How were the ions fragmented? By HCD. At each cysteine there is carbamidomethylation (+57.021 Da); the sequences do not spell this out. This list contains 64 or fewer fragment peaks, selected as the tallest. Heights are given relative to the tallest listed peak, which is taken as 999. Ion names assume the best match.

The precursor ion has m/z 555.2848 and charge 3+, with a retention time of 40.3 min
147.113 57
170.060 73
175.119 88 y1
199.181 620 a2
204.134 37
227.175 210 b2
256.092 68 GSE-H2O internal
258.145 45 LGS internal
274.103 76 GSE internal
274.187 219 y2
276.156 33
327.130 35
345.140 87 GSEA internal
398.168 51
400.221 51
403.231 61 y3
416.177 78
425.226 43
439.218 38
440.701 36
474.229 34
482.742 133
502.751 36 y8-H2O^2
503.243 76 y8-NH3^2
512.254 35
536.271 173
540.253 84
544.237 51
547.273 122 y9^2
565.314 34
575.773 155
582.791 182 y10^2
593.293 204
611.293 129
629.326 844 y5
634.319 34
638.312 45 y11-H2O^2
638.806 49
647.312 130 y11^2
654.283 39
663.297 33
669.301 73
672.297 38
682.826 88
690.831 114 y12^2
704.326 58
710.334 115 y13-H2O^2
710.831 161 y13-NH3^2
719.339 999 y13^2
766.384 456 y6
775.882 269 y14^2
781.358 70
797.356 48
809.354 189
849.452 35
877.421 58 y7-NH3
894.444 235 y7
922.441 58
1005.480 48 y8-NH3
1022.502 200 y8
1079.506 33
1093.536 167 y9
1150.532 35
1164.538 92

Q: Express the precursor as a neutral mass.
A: The neutral mass is 1662.833 Da, from (m/z − 1.00728) × 3.

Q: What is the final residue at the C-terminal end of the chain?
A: Arginine, R.

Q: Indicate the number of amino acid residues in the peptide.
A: Peptide length = 15 residues.

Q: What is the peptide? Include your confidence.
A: ILGSEAAQQHPEEVR [0.99]

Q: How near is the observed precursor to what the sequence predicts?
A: Theoretical m/z = 555.2848, thus error = 0.0 ppm.

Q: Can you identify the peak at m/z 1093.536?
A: You are looking at y9 at m/z 1093.536, which corresponds to the last 9 residues (AQQHPEEVR), charge 1+.